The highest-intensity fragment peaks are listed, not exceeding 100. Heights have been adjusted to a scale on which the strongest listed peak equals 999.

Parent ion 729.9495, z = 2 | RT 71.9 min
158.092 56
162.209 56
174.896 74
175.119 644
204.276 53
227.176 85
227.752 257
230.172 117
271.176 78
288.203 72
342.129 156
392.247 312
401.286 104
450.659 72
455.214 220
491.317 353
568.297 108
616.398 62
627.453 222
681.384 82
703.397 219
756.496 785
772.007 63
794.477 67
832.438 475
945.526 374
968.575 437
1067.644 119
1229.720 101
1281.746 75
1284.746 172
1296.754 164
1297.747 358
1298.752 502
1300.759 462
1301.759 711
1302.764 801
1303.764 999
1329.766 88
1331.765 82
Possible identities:
* (tmtpro)-SVPDEIILLR, 0.99
Mods: a TMTpro tag on the N-terminus
Elemental formula: C60[13C]7H116N14[15N]2O19
Calculated monoisotopic mass: 1457.8778 Da
Mass error: +4.5 ppm
Intensity explained: 48%
Bond coverage: 8 of 9
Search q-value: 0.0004
Source protein: Leucine-rich repeat-containing protein 40 (LRRC40, Q9H9A6)
Precursor neutral mass: 1457.884 Da
Residues whose order the peaks leave open: P3-D4
What each peak is:
y1-NH3: 158.09
y1: 175.12
II internal: 227.18
y2-NH3: 271.18
y2: 288.20
PDE internal: 342.13
b1: 392.25
y3: 401.29
PDEI internal: 455.21
b2: 491.32
PDEII internal: 568.30
y5: 627.45
PDEIIL internal: 681.38
b4: 703.40
y6: 756.50
b5: 832.44
b6: 945.53
y8: 968.58
y9: 1067.64

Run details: Sample origin: Homo sapiens. Recorded for this sample: material: cells. The peptides come from proteins digested with trypsin. Fragmentation used: HCD.